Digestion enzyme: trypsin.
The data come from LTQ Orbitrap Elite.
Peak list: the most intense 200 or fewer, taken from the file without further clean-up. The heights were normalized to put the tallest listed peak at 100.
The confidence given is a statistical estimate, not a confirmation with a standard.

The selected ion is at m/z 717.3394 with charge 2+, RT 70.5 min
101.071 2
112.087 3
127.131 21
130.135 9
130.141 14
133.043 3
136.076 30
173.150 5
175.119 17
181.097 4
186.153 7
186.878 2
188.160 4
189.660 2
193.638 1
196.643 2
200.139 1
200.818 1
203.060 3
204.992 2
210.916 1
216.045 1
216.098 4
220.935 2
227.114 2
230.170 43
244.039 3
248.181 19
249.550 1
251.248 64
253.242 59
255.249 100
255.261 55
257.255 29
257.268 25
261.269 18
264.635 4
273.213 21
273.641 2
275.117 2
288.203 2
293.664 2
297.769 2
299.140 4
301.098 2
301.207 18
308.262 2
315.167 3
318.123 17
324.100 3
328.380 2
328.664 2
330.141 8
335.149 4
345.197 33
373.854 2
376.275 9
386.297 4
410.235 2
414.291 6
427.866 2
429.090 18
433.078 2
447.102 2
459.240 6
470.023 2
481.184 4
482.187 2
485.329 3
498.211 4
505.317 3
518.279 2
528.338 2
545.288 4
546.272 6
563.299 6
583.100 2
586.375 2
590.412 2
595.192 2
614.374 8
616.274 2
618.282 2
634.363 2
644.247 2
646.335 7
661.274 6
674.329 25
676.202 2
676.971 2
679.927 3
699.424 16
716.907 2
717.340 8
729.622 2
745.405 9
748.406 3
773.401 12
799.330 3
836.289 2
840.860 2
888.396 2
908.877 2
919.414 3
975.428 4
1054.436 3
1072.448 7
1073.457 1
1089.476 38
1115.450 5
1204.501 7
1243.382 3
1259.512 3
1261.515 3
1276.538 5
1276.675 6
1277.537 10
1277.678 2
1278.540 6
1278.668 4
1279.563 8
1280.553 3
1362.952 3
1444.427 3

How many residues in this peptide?
9 residues long.

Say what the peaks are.
175.12 y1 +R, 335.15 y2 +C(cam), 498.21 y3 +Y, 661.27 y4 +Y, 888.40 y6 +QV, 975.43 y7 +S, 1089.48 y8 +N, 345.20 b1 +(tmt)-N(deam), 459.24 b2 +N, 546.27 b3 +S, 674.33 b4 +Q, 773.40 b5 +V, 318.12 y2-17, 481.18 y3-17, 644.25 y4-17, 1072.45 y8-17, 518.28 a3, 646.34 a4, 745.41 a5, 717.34 parent^2+, 315.17 internal SQV, 330.14 internal NSQ, 101.07 imm(Q), 112.09 imm(R-17), 133.04 imm(C(cam)), 136.08 imm(Y), 230.17 intact tag, 127.13 reporter, 130.14 reporter, 130.14 reporter, 482.19 y3-17 13C, 1073.46 y8-17 13C

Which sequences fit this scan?
(tmt)-N(deam)NSQVYYC(cam)R - 99%

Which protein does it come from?
Acyl-coenzyme A oxidase (A0A3Q2GIA7), residues 510 to 518; it is shared, with other genes numbering 1.